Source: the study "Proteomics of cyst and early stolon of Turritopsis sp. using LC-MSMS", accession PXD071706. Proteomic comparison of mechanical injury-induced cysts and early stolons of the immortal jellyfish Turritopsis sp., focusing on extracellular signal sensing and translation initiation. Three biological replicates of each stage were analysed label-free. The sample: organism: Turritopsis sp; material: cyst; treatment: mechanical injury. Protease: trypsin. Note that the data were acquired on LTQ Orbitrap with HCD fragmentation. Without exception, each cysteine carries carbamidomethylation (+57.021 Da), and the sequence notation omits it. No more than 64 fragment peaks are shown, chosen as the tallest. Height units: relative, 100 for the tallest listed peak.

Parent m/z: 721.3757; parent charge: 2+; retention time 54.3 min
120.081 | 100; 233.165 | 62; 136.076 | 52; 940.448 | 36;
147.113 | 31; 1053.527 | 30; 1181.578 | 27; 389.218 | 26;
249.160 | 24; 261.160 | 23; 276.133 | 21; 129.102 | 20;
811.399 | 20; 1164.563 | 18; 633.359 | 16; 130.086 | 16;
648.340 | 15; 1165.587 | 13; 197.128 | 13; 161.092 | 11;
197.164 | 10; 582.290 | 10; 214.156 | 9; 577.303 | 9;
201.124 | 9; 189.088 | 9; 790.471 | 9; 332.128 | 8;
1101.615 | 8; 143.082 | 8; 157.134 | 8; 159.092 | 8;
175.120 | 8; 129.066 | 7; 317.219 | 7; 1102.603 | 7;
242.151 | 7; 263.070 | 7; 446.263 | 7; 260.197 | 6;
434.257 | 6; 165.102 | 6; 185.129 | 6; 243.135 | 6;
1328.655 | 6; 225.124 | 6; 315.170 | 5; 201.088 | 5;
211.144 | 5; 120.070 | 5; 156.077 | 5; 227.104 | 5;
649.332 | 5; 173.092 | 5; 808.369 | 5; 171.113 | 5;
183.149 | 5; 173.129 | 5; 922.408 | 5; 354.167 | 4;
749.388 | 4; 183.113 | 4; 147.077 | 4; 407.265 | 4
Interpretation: IFQIEYAMEAVK - near certain
Elemental formula: C67H104N14O19S
Monoisotopic mass: 1440.7323 Da
Explained intensity: 68%
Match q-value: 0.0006
Measured neutral mass: 1440.737 Da
Assignments: 147.113 [y1+] | 317.219 [y3+] | 446.263 [y4+] | 577.303 [y5+] | 648.340 [y6+] | 811.399 [y7+] | 940.448 [y8+] | 1053.527 [y9+] | 1181.578 [y10+] | 1328.655 [y11+] | 261.160 [b2+] | 389.218 [b3+] | 129.102 [y1-H2O+] | 130.086 [y1-NH3+] | 1164.563 [y10-NH3+] | 582.290 [y10-H2O++] | 233.165 [a2+] | 171.113 [internal-AV] | 173.092 [internal-EA-CO] | 201.088 [internal-EA] | 214.156 [internal-QI-CO] | 225.124 [internal-IE-H2O] | 242.151 [internal-QI] | 243.135 [internal-IE] | 276.133 [internal-FQ] | 332.128 [internal-AME] | 120.081 [F immonium] | 136.076 [Y immonium]